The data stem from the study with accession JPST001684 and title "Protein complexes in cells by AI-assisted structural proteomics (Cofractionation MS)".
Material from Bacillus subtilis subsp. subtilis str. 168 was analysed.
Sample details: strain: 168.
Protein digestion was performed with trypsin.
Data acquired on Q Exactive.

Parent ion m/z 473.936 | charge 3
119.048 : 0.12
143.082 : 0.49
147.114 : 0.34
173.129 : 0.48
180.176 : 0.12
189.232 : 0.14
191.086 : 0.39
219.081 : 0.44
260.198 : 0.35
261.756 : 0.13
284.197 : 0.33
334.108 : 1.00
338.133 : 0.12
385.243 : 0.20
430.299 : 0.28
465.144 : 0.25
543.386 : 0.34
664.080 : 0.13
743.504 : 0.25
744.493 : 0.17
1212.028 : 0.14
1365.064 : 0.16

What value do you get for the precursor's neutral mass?
With 1.00728 as the proton mass, (m/z − 1.00728) × 3 = 1418.786 Da.

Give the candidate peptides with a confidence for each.
SMDMIVSILAVLK [high]

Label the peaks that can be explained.
334.108 -> b3; 219.081 -> b2; 191.086 -> a2; 260.198 -> y2; 147.114 -> y1; 543.386 -> y5; 284.197 -> internal LAV; 430.299 -> y4; 743.504 -> y7; 465.144 -> b4; 385.243 -> internal SILA